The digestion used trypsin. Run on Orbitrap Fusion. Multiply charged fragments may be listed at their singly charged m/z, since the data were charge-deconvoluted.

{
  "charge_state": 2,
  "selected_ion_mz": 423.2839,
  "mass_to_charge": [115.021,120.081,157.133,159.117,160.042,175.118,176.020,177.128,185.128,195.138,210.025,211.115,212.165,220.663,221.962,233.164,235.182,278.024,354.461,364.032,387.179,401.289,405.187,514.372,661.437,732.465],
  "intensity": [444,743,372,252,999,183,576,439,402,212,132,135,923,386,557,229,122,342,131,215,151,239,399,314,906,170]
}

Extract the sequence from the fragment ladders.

In neutral form, the 2+ precursor at m/z 423.2839 has a mass of 844.553 Da.

Beginning at water plus a proton (19.018), read the y ions from the C-terminus:
y1 175.118: +156.100 = R
y3 401.289: +226.171 = maybe L/I + L/I
y4 514.372: +113.083 = L/I
y5 661.437: +147.065 = F
y6 732.465: +71.028 = A
From the last y ion to the whole peptide (MH+): 113.10 = L/I

Result: LAFL<gap 226.171>R, incomplete where a mass is shown. L stands for leucine or isoleucine, which have the same mass.

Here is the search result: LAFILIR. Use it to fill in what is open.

LI accounts for the 226.171 gap (calc. 226.168).
Whole peptide: calculated 844.553 Da, measured 844.553.

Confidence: very likely, 95%
Matched peaks: y1 = 175.118; y3 = 401.289; y4 = 514.372; y5 = 661.437; y6 = 732.465; b2 = 185.128; a2 = 157.133; F immonium = 120.081